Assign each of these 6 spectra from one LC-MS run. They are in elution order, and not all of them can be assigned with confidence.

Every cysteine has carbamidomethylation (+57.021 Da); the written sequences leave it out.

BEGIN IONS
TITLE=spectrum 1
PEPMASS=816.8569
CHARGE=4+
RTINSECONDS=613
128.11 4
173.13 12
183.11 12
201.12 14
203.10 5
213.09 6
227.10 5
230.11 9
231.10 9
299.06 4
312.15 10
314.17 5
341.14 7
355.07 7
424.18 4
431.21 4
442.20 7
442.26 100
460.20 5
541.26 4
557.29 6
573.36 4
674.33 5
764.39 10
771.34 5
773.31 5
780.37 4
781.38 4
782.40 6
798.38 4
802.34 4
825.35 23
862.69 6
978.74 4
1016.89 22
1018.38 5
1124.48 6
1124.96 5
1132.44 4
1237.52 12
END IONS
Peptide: VTETQTEPEGNDDEDNKEGKESSADDPPTK picked at isotope +2 (possible)
Fragment annotation: a2 173.13, b2-H2O 183.11, b2 201.12, int(TE-CO) 203.10, int(DP) 213.09, int(EP) 227.10, int(TQ) 230.11, int(TE) 231.10, b3-H2O 312.15, b4 431.21, y4 442.26, int(TETQ) 460.20, b5-H2O 541.26, y5 557.29, b7-H2O 771.34, y23³⁺ 825.35, y21²⁺ 1124.48, y23²⁺ 1237.52

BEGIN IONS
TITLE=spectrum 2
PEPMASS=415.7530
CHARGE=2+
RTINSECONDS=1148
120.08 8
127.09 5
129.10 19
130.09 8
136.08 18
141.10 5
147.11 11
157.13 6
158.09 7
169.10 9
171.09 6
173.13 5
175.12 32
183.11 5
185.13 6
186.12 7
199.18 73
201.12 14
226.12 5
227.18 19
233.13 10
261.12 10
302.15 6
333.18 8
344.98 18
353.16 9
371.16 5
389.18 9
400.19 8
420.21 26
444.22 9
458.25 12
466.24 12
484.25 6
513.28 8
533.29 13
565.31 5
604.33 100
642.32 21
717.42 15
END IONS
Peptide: LIAISGEK (confident)
Fragment annotation: y1-H2O 129.10, y1-NH3 130.09, y1 147.11, int(IA-CO) 157.13, int(IS-CO) 173.13, int(IS-H2O) 183.11, int(IA) 185.13, a2 199.18, int(IS) 201.12, b2 227.18, y3 333.18, y4 420.21, y5 533.29, y6 604.33, y7 717.42

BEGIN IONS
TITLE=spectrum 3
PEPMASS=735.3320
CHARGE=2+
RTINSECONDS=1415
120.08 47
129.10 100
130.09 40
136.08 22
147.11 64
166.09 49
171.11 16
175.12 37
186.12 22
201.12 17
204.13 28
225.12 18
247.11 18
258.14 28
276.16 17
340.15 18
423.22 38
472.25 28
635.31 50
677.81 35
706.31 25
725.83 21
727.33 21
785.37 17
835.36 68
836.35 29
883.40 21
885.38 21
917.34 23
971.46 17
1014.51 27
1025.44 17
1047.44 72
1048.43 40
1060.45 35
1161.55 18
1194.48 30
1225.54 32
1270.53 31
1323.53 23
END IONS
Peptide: N[Deamidated]RDGVYEPDFEK (confident)
Fragment annotation: Imm-F 120.08, y1-H2O 129.10, y1-NH3 130.09, Imm-Y 136.08, y1 147.11, y2-H2O 258.14, y2 276.16, y3 423.22, y5 635.31, y11²⁺ 677.81, b6 706.31, b7 835.36, b9 1047.44

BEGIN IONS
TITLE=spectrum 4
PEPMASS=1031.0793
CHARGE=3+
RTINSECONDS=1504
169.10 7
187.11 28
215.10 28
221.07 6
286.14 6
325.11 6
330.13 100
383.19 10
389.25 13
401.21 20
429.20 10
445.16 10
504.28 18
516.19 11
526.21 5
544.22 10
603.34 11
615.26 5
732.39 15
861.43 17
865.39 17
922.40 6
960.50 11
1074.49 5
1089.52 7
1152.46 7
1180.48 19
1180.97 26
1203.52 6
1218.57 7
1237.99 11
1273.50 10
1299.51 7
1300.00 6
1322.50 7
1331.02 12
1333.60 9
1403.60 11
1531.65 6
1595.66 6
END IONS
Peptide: VDDVDADGGGADEYDM[Oxidation]DDEEVEEVDNKK picked at isotope +2 (confident)
Fragment annotation: a2 187.11, b2 215.10, int(VDA) 286.14, b3 330.13, y3 389.25, b4 429.20, int(DDVD) 445.16, y4 504.28, b5-H2O 526.21, b5 544.22, y5 603.34, b6 615.26, y6 732.39, y7 861.43, y8 960.50, y9 1089.52, y21²⁺ 1180.48, y10 1218.57, y22²⁺ 1237.99, y23²⁺ 1273.50, y24-NH3²⁺ 1322.50, y24²⁺ 1331.02, y11 1333.60, y13 1595.66

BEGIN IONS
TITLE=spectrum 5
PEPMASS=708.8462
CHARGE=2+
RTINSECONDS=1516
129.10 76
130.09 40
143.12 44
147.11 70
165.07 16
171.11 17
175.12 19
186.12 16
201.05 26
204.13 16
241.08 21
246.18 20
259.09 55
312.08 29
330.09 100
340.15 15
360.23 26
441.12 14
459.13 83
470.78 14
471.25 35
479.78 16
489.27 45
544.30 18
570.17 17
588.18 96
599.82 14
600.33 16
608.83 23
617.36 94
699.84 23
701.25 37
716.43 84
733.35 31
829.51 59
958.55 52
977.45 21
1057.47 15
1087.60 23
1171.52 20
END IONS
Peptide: [Formyl]-GDEEELVKENVK (probable)
Fragment annotation: y1-H2O 129.10, y1-NH3 130.09, y1 147.11, b2 201.05, int(EE-H2O) 241.08, y2 246.18, int(EE) 259.09, b3-H2O 312.08, b3 330.09, y3 360.23, b4-H2O 441.12, b4 459.13, y8-H2O²⁺ 470.78, y4-H2O 471.25, y8²⁺ 479.78, y4 489.27, y9²⁺ 544.30, b5-H2O 570.17, b5 588.18, y10-H2O²⁺ 599.82, y5-NH3 600.33, y10²⁺ 608.83, y5 617.36, prec-H2O²⁺ 699.84, y6 716.43, y7 829.51, y8 958.55, b9 1057.47, y9 1087.60, b10 1171.52

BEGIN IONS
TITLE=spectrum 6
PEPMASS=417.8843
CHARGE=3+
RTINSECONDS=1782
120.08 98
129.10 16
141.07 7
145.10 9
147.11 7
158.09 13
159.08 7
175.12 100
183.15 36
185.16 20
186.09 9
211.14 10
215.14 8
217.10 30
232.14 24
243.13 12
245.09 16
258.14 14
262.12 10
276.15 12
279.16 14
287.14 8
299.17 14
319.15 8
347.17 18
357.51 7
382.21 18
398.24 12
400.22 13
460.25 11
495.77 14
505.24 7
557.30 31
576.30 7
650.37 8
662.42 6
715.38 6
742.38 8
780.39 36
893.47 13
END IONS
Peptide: FNPLGFGKDEK (confident)
Fragment annotation: Imm-F 120.08, y1-H2O 129.10, y1 147.11, b2-NH3 245.09, y2-H2O 258.14, b2 262.12, y2 276.15, int(NPLG) 382.21, y9²⁺ 495.77, y5 576.30, y7 780.39, y8 893.47

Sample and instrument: Sample: Arabidopsis thaliana. The study maps the protein composition of thylakoid membrane domains (grana, grana margins or connecting domain, curvature, stroma lamellae) in Arabidopsis. Thylakoids were fractionated by digitonin solubilisation and differential centrifugation, and fractions were analysed by shotgun proteomics. The two runs here are a grana and a stroma lamellae fraction. Experimental condition: strain: Col-0; genotype: wild type; material: thylakoid grana fraction. Cleaved with trypsin. Fragment spectra were generated by HCD and measured on Q Exactive.